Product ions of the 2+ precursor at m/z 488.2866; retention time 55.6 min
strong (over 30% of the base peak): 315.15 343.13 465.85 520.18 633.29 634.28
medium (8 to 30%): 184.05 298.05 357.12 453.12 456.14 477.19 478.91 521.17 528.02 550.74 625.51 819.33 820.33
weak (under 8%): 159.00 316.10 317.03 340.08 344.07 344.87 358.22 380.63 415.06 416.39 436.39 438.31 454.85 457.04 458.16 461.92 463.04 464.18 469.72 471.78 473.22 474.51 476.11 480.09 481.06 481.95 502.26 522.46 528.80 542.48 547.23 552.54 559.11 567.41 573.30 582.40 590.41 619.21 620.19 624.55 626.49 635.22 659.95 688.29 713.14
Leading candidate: (+57.02)-VWIYPIK (confidence 85%) / another sequence or form (confidence 15%)
Mods: carbamidomethylation on the N-terminus | Error: -0.3 ppm | Backbone bonds with an ion: 4 of 6 | Order not shown by the fragments: P5-K7
Ions assigned: 159.00 (imm W); 315.15 (a2); 340.08 (y3-NH3); 343.13 (b2); 357.12 (y3); 358.22 (y3 isotope); 456.14 (b3); 457.04 (b3 isotope); 520.18 (y4); 521.17 (y4 isotope); 619.21 (b4); 620.19 (b4 isotope); 633.29 (y5); 634.28 (y5 isotope); 688.29 (a5); 819.33 (y6); 820.33 (y6 isotope)

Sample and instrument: Proteins were proteolysed with trypsin. The fragmentation method was CID. Low-resolution MS/MS; allow 0.5 m/z on fragment masses.